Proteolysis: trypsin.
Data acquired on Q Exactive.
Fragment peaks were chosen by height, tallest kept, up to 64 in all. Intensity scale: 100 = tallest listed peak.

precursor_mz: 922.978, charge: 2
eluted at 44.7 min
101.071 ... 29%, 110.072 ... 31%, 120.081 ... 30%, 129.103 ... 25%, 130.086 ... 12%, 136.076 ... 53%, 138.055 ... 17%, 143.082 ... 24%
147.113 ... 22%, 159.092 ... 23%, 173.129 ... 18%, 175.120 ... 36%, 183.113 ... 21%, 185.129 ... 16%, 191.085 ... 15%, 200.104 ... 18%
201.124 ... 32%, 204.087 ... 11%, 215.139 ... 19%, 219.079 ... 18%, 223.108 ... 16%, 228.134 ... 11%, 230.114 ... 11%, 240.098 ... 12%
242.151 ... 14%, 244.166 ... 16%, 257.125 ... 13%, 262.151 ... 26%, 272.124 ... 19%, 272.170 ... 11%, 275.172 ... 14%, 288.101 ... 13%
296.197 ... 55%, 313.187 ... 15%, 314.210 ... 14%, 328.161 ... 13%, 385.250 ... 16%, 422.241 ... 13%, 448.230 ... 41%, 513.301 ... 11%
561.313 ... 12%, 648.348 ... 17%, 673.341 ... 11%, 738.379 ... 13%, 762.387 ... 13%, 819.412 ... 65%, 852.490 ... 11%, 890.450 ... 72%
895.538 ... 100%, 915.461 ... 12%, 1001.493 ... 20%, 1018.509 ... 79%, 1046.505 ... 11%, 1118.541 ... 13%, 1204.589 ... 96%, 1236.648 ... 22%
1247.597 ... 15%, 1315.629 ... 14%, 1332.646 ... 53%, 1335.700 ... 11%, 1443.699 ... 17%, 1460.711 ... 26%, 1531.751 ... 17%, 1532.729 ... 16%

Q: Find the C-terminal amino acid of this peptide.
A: R (arginine).

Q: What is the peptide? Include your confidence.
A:
#1 VTLAQQWQAGNSIWSR: 0.99

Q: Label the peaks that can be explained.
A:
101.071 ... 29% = Q immonium, 110.072 ... 31% = none, 120.081 ... 30% = none, 129.103 ... 25% = none, 130.086 ... 12% = none, 136.076 ... 53% = none, 138.055 ... 17% = none, 143.082 ... 24% = none
147.113 ... 22% = none, 159.092 ... 23% = W immonium, 173.129 ... 18% = a(2), 175.120 ... 36% = y(1), 183.113 ... 21% = b(2)-H2O, 185.129 ... 16% = internal LA, 191.085 ... 15% = none, 200.104 ... 18% = internal AQ
201.124 ... 32% = b(2), 204.087 ... 11% = none, 215.139 ... 19% = internal TL, 219.079 ... 18% = none, 223.108 ... 16% = none, 228.134 ... 11% = none, 230.114 ... 11% = none, 240.098 ... 12% = none
242.151 ... 14% = none, 244.166 ... 16% = none, 257.125 ... 13% = internal QQ, 262.151 ... 26% = y(2), 272.124 ... 19% = none, 272.170 ... 11% = none, 275.172 ... 14% = none, 288.101 ... 13% = none
296.197 ... 55% = b(3)-H2O, 313.187 ... 15% = internal LAQ, 314.210 ... 14% = b(3), 328.161 ... 13% = internal AQQ, 385.250 ... 16% = b(4), 422.241 ... 13% = none, 448.230 ... 41% = y(3), 513.301 ... 11% = b(5)
561.313 ... 12% = y(4), 648.348 ... 17% = y(5), 673.341 ... 11% = none, 738.379 ... 13% = none, 762.387 ... 13% = y(6), 819.412 ... 65% = y(7), 852.490 ... 11% = none, 890.450 ... 72% = y(8)
895.538 ... 100% = none, 915.461 ... 12% = none, 1001.493 ... 20% = y(9)-NH3, 1018.509 ... 79% = y(9), 1046.505 ... 11% = none, 1118.541 ... 13% = none, 1204.589 ... 96% = y(10), 1236.648 ... 22% = none
1247.597 ... 15% = none, 1315.629 ... 14% = y(11)-NH3, 1332.646 ... 53% = y(11), 1335.700 ... 11% = none, 1443.699 ... 17% = y(12)-NH3, 1460.711 ... 26% = y(12), 1531.751 ... 17% = y(13), 1532.729 ... 16% = none

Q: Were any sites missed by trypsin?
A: No site was missed.